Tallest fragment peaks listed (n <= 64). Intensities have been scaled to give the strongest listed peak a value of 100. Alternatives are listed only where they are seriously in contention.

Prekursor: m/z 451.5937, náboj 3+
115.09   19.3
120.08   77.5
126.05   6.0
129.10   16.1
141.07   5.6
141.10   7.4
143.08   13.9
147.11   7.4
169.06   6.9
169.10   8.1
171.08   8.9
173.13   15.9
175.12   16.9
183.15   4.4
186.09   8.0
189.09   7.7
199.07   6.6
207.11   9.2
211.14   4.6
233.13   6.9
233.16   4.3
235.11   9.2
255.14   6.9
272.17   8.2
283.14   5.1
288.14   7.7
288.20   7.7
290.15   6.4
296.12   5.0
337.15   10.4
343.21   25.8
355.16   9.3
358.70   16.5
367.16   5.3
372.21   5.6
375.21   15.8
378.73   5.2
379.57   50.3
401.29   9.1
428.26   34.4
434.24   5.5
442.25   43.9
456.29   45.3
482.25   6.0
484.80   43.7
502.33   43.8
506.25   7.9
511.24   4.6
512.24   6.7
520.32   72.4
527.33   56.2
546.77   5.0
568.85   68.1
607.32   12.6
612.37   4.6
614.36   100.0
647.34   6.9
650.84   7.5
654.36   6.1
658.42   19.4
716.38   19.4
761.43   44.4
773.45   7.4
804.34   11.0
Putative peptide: ESPAIVRNPLTR (prob. 99%)
Calculated mass: 1351.7572 Da
Precursor mass error: +1.5 ppm
Intensity explained: 28%
Precursor neutral mass: 1351.759 Da
Residues whose order the peaks leave open: R7-N8, P9-T11
Matched peaks:
115.09   19.3 n/a
120.08   77.5 n/a
126.05   6.0 n/a
129.10   16.1 n/a
141.07   5.6 n/a
141.10   7.4 n/a
143.08   13.9 n/a
147.11   7.4 n/a
169.06   6.9 n/a
169.10   8.1 n/a
171.08   8.9 n/a
173.13   15.9 n/a
175.12   16.9 y1+
183.15   4.4 n/a
186.09   8.0 n/a
189.09   7.7 a2+
199.07   6.6 b2-H2O+
207.11   9.2 n/a
211.14   4.6 n/a
233.13   6.9 n/a
233.16   4.3 n/a
235.11   9.2 n/a
255.14   6.9 n/a
272.17   8.2 n/a
283.14   5.1 n/a
288.14   7.7 n/a
288.20   7.7 n/a
290.15   6.4 n/a
296.12   5.0 b3-H2O+
337.15   10.4 n/a
343.21   25.8 n/a
355.16   9.3 n/a
358.70   16.5 n/a
367.16   5.3 b4-H2O+
372.21   5.6 n/a
375.21   15.8 n/a
378.73   5.2 y6++
379.57   50.3 y10+++
401.29   9.1 n/a
428.26   34.4 y7++
434.24   5.5 b8++
442.25   43.9 n/a
456.29   45.3 n/a
482.25   6.0 n/a
484.80   43.7 y8++
502.33   43.8 n/a
506.25   7.9 n/a
511.24   4.6 n/a
512.24   6.7 n/a
520.32   72.4 y9++
527.33   56.2 n/a
546.77   5.0 n/a
568.85   68.1 y10++
607.32   12.6 n/a
612.37   4.6 y11++
614.36   100.0 n/a
647.34   6.9 n/a
650.84   7.5 n/a
654.36   6.1 n/a
658.42   19.4 n/a
716.38   19.4 n/a
761.43   44.4 n/a
773.45   7.4 n/a
804.34   11.0 n/a

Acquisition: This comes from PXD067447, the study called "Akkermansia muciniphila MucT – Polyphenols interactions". The biological material was derived from Akkermansia muciniphila ATCC BAA-835. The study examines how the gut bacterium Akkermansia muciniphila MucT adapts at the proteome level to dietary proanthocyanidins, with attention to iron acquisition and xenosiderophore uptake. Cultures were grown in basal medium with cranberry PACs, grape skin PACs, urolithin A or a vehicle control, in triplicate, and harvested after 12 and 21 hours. Conditions of this sample: strain: MucT (ATCC BAA-835); material: cells; medium: basal medium; treatment: vehicle control; time: 21 h. Digestion protease: trypsin. Instrument used: Orbitrap Exploris 480. Fragmentation used: HCD.